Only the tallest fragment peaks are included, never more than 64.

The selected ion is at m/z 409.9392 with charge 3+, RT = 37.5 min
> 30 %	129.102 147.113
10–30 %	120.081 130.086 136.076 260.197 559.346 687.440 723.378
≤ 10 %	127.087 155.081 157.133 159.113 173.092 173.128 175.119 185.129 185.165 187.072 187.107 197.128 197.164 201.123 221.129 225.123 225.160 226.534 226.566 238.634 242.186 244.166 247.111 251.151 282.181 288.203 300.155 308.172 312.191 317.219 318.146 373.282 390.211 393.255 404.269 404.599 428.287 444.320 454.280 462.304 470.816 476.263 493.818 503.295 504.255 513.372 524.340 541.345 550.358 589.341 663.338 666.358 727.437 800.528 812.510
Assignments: 147.113 y1, 260.197 y2, 373.282 y3, 444.320 y4, 559.346 y5, 687.440 y6, 800.528 y7, 493.818 y9++, 550.358 y10++, 242.186 b2, 428.287 b4, 129.102 y1-H2O, 130.086 y1-NH3, 225.160 b2-NH3, 312.191 b3-NH3, 524.340 b5-NH3, 300.155 int. DAI
Leading candidate: KLSVIKDAILK [0.99]
Modified residues: none | Theoretical neutral mass: 1226.7962 Da | Precursor error: -0.4 ppm | Backbone bonds with an ion: 9 of 10 | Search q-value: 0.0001

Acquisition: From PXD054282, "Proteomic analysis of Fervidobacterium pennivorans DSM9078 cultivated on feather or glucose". The sample was sourced from Fervidobacterium pennivorans DSM 9078. Sample conditions: strain: DSM 9078; genome: CP003260. The proteins had been digested by trypsin. MS/MS acquired on Orbitrap Exploris 480.